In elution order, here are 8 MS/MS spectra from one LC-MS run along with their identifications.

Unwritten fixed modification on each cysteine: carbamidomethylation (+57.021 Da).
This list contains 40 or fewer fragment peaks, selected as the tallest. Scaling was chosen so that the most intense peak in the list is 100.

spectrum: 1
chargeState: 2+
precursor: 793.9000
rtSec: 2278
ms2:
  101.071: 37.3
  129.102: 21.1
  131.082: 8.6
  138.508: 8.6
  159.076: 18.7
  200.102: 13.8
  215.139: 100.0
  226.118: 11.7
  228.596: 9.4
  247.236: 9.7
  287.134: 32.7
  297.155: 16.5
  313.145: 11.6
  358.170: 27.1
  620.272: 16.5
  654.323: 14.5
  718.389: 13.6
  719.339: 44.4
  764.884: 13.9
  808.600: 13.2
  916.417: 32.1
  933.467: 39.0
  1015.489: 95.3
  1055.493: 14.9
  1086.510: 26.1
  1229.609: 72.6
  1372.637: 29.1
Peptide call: SAQAPQAPGDNHVVPV
Match confidence: 90%
Calculated mass: 1585.7849 Da
Fragment matches: 215.139 y2, 933.467 y9, 1229.609 y12, 159.076 b2, 287.134 b3, 358.170 b4, 654.323 b7, 1372.637 b14, 131.082 a2, 200.102 int AQ, 226.118 int PQ, 297.155 int QAP, 620.272 int PGDNHV, 101.071 Q immonium

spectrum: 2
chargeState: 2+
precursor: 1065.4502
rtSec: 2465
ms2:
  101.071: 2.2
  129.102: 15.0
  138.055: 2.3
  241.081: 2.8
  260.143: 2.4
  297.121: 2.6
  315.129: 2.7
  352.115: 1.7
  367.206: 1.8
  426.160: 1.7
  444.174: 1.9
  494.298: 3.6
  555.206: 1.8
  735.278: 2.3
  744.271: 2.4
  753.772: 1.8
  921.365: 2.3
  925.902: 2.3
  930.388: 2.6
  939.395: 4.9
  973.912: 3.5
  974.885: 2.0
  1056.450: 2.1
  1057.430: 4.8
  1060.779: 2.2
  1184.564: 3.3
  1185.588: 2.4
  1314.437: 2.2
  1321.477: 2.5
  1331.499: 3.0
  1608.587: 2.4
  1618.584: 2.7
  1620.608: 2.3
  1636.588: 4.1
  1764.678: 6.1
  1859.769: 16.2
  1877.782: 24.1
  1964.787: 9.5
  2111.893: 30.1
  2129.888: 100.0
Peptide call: EGQEEEEDNRDSSMKLSF
Match confidence: 90%
Calculated mass: 2128.8855 Da
Fragment matches: 494.298 y4, 1184.564 y10, 315.129 b3, 444.174 b4, 1331.499 b11, 1636.588 b14, 1764.678 b15, 1877.782 b16, 939.395 b16++, 1964.787 b17, 297.121 b3-H2O, 426.160 b4-H2O, 555.206 b5-H2O, 744.271 b13-H2O++, 1618.584 b14-H2O, 1859.769 b16-H2O, 930.388 b16-H2O++, 973.912 b17-H2O++, 1056.450 precursor-H2O++, 2129.888 precursor, 101.071 Q immonium

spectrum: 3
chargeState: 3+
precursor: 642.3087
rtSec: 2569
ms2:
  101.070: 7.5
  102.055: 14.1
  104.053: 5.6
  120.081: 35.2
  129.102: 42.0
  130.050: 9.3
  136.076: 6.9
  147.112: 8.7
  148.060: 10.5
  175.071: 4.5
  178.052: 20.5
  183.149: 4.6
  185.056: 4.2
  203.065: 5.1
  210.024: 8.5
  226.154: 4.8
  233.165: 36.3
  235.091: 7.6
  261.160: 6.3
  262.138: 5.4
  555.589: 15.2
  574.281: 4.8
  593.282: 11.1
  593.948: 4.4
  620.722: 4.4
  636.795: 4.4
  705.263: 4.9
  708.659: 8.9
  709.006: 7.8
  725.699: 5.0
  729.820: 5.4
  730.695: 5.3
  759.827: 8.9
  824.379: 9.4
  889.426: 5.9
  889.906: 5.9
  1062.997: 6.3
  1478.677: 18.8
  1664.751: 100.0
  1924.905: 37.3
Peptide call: FLGEGHHRVQENQMDK
Match confidence: 90%
Calculated mass: 1923.9010 Da
Fragment matches: 147.112 y1, 262.138 y2, 574.281 y9++, 1478.677 y12, 1664.751 y14, 555.589 y14+++, 889.426 y15++, 593.282 y15+++, 261.160 b2, 889.906 b15++, 129.102 y1-H2O, 824.379 y14-NH3++, 233.165 a2, 1924.905 precursor, 101.070 Q immonium, 102.055 E immonium, 104.053 M immonium, 120.081 F immonium

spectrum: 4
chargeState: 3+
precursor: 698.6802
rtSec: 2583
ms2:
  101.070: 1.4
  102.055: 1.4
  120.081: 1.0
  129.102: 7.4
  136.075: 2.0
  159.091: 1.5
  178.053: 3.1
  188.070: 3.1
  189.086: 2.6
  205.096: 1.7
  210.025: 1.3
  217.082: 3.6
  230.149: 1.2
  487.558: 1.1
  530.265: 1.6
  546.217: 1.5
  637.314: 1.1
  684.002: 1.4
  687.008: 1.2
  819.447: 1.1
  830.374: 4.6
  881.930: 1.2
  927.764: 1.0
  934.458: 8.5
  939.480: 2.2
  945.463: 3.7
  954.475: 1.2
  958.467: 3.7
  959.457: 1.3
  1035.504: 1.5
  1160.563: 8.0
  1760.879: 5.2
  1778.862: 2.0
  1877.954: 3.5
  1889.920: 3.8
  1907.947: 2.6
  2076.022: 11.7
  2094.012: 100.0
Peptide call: SEVIRAYDTTKQRPDEW
Match confidence: 99%
Calculated mass: 2093.0178 Da
Fragment matches: 205.096 y1, 546.217 y4, 830.374 y6, 958.467 y7, 530.265 y8++, 1160.563 y9, 1778.862 y14, 1877.954 y15, 939.480 y15++, 217.082 b2, 819.447 b7, 934.458 b8, 1035.504 b9, 1760.879 b15, 1889.920 b16, 945.463 b16++, 189.086 a2, 2094.012 precursor, 101.070 Q immonium, 102.055 E immonium, 136.075 Y immonium, 159.091 W immonium

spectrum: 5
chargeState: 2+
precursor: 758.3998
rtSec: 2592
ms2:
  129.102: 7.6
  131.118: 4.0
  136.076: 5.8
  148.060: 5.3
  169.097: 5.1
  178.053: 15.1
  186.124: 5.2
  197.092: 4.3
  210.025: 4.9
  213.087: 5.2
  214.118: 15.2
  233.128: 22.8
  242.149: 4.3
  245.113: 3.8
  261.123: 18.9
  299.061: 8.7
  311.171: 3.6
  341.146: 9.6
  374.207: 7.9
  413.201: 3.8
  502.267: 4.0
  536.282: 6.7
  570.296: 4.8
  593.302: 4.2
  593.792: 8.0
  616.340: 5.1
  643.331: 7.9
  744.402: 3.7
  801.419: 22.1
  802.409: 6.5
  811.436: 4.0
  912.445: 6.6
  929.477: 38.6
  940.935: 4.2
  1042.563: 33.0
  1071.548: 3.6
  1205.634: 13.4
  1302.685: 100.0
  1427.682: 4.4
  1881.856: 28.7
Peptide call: VNPYLQGQRLDNV
Match confidence: 99%
Calculated mass: 1514.7841 Da
Fragment matches: 616.340 y5, 744.402 y6, 801.419 y7, 929.477 y8, 1042.563 y9, 1205.634 y10, 1302.685 y11, 214.118 b2, 311.171 b3, 912.445 y8-NH3, 643.331 y11-NH3++, 197.092 b2-NH3, 570.296 b5-NH3, 186.124 a2, 233.128 int PY-CO, 242.149 int LQ, 261.123 int PY, 374.207 int PYL, 502.267 int PYLQ, 136.076 Y immonium

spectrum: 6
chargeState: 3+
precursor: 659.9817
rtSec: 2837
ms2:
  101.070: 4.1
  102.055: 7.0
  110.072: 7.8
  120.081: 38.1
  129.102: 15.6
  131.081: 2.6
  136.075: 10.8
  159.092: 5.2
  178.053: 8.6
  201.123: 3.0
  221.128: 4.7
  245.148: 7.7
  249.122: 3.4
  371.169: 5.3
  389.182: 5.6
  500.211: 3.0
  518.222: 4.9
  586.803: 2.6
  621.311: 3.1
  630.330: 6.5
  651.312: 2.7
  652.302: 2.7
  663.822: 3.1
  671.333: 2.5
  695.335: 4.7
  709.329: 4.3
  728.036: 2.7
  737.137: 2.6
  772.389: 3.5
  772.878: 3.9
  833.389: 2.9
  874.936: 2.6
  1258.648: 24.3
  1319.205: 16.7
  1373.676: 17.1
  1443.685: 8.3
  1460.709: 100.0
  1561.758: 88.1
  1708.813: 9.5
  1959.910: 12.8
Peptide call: (-17.03)-QGTFTSDYSKYLDSRRA
Match confidence: 90%
Calculated mass: 1976.9228 Da
Fragment matches: 245.148 y4++, 1258.648 y10, 1373.676 y11, 1460.709 y12, 1561.758 y13, 1708.813 y14, 518.222 b5, 621.311 y10-NH3++, 1443.685 y12-NH3, 500.211 b5-H2O, 221.128 int TF-CO, 249.122 int TF, 101.070 Q immonium, 120.081 F immonium, 136.075 Y immonium

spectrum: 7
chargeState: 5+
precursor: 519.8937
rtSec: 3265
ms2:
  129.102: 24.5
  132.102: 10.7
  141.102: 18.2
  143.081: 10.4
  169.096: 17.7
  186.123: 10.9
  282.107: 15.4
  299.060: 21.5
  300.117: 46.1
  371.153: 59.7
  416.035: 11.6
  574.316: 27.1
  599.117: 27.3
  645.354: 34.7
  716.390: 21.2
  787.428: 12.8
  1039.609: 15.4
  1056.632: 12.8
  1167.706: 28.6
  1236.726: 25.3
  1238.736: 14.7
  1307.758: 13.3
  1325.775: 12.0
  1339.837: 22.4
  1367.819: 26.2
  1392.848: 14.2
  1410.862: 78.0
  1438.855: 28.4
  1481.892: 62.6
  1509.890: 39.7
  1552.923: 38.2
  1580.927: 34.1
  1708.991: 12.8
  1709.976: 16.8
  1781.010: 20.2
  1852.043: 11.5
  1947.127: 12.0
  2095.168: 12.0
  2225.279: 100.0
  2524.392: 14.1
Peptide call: APSDPRLRQFLQKSLAAAAGKQEL
Match confidence: 90%
Calculated mass: 2594.4293 Da
Fragment matches: 132.102 y1, 574.316 y5, 645.354 y6, 716.390 y7, 787.428 y8, 2225.279 y20, 2524.392 y23, 169.096 b2, 371.153 b4, 141.102 a2, 282.107 int PSD-H2O, 300.117 int PSD

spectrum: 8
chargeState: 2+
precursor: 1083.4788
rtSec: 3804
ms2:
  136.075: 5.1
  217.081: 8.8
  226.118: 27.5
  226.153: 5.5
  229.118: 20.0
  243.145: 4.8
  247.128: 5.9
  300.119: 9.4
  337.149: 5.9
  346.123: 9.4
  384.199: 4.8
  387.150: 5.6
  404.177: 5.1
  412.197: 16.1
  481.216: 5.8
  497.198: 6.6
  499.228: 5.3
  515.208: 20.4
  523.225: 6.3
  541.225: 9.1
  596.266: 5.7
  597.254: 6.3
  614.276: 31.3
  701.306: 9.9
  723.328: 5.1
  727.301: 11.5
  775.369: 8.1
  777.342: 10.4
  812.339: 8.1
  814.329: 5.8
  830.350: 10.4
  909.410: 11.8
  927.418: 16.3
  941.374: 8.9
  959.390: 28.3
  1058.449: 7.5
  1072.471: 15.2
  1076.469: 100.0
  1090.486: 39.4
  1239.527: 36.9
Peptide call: ADEPQWSLYPSDSQVSEEV
Match confidence: 90%
Calculated mass: 2164.9437 Da
Fragment matches: 247.128 y2, 1076.469 y10, 1239.527 y11, 541.225 b5, 727.301 b6, 814.329 b7, 927.418 b8, 1090.486 b9, 229.118 y2-H2O, 1058.449 y10-H2O, 909.410 b8-H2O, 1072.471 b9-H2O, 217.081 int SE, 226.118 int PQ, 300.119 int PSD, 346.123 int SEE, 387.150 int PSDS, 412.197 int PQW, 499.228 int PQWS, 515.208 int PSDSQ, 614.276 int PSDSQV, 775.369 int PQWSLY, 136.075 Y immonium

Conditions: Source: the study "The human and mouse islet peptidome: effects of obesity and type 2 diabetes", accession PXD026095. Species in the dataset: Homo sapiens and Mus musculus. The study characterises the peptidome of human and mouse pancreatic islets and how obesity and type 2 diabetes affect it, including how much GLP-1 islets make. Islets from high fat diet and chow-fed mice and from nondiabetic and type 2 diabetic donors were compared, together with sorted mouse alpha, beta and delta cells, mouse islet incubation supernatants and plasma from diabetic and control subjects. Take into account that no protease digestion was applied to these peptides. Data were collected on Q Exactive.